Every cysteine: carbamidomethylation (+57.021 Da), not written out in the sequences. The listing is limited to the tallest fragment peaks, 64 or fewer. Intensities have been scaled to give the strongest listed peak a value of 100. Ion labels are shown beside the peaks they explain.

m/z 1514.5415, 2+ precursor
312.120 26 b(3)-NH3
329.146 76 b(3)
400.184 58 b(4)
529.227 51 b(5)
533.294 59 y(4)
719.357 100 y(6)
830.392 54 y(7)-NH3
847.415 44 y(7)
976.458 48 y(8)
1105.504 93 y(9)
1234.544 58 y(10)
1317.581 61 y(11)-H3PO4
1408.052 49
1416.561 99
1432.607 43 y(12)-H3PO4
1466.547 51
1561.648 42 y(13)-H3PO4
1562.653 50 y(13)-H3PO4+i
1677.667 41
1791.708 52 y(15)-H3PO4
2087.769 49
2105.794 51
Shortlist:
  AQEAEAQS[Phospho]EDDDEDT[Phospho]EEEQGEEKEK (99%)
Mods: phosphorylation on S8 and phosphorylation on T15 | Chemical formula: C111H172N30O65P2 | Monoisotopic mass: 3027.0551 Da | Error: +4.4 ppm | Share of listed intensity explained: 73% | Source protein: Nucleolar MIF4G domain-containing protein 1 (NOM1, Q5C9Z4) | Residues: 273-297 | Organism: Homo sapiens | Residues the ladder does not order: A1-E3, A6-T15, G20-E21, E22-K25

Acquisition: In terms of species, the sample is from Homo sapiens. Recorded for this sample: strain: U2OS; material: cells; genotype: stable HA-RelA expression; treatment: etoposide; dose: 50 µM; time: 60 min; medium: DMEM with 10% FBS; extract: anti-HA RelA immunoprecipitation, TiO2 phosphopeptide enrichment. Digestion enzyme: trypsin. MS2 spectra: HCD, acquired on Q Exactive HF.